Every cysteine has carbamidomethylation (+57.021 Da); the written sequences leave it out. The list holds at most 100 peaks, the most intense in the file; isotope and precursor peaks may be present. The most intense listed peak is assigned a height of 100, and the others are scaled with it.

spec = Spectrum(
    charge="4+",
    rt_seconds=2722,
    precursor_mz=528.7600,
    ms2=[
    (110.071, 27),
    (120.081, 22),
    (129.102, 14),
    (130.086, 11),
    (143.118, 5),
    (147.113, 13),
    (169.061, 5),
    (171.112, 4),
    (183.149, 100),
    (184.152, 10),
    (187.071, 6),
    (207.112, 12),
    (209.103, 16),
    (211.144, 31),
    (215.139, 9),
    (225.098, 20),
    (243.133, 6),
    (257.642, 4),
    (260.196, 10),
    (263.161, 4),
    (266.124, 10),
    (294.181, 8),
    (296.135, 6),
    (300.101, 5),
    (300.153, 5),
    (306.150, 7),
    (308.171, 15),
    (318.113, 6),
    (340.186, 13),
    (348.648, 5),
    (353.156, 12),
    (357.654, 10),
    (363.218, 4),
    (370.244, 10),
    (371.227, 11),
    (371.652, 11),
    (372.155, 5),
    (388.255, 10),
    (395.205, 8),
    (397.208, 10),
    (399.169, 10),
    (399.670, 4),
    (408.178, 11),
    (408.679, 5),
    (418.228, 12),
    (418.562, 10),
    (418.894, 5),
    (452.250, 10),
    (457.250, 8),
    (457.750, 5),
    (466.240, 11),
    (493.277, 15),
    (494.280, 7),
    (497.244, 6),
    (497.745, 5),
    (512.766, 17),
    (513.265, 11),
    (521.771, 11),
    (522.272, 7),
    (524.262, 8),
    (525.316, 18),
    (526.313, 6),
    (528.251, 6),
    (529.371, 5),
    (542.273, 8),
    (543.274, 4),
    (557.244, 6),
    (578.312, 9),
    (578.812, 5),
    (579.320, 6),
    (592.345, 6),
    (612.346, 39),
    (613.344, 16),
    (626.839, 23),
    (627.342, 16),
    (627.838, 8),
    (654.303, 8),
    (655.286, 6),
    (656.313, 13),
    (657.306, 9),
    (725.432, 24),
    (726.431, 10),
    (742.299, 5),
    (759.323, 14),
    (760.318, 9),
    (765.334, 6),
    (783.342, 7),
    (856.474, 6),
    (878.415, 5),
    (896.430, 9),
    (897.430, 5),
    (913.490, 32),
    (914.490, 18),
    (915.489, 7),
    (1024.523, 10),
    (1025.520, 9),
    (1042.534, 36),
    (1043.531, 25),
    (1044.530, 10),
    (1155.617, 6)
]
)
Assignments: 612.346 y5, 1042.534 y9, 913.490 y8, 110.071 imm(H), 1043.531 y9 13C, 725.432 y6, 626.839 y11²⁺, 120.081 imm(F), 914.490 y8 13C, 525.316 y4, 512.766 y9-H2O²⁺, 613.344 y5 13C, 627.342 y11²⁺ 13C, 129.102 y1-H2O, 147.113 y1, 340.186 PIE internal, 353.156 SHQ internal, 418.228 y11³⁺, 371.227 y3-NH3, 513.265 y9-H2O²⁺ 13C, 521.771 y9²⁺, 466.240 LSHQ internal, 130.086 y1-NH3, 397.208 PIEG internal, 726.431 y6 13C, 1024.523 y9-H2O, 370.244 y3-H2O, 418.562 y11³⁺ 13C, 1044.530 y9 13C2, 260.196 y2, 388.255 y3, 578.312 y10²⁺, 1025.520 y9-H2O 13C, 627.838 y11²⁺ 13C2, 457.250 y8²⁺, 915.489 y8 13C2, 522.272 y9²⁺ 13C, 318.113 EGM internal, 856.474 y7, 528.251 PIEGM internal, 1155.617 y10, 578.812 y10²⁺ 13C, 300.153 IEG internal, 418.894 y11³⁺ 13C2, 300.101 EGM-H2O internal, 457.750 y8²⁺ 13C, 363.218 y6²⁺, 263.161 y4²⁺
Peptide call: (ac)-AHSFNCTPIEGMLSHQLK
How sure: probable, 90%
Also possible: n/a
Modified residues: acetylation on the N-terminus | Monoisotopic mass: 2110.9928 Da | Backbone bonds with an ion: 11 of 17 | Source protein: Proliferation-associated protein 2G4 (PA2G4, Q9UQ80) | Residues: 174-191 | Species: Homo sapiens | Observed mass: 2111.011 Da | Residues whose order the peaks leave open: A1-T7

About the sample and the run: The biological material was derived from Homo sapiens. The fragmentation method was HCD.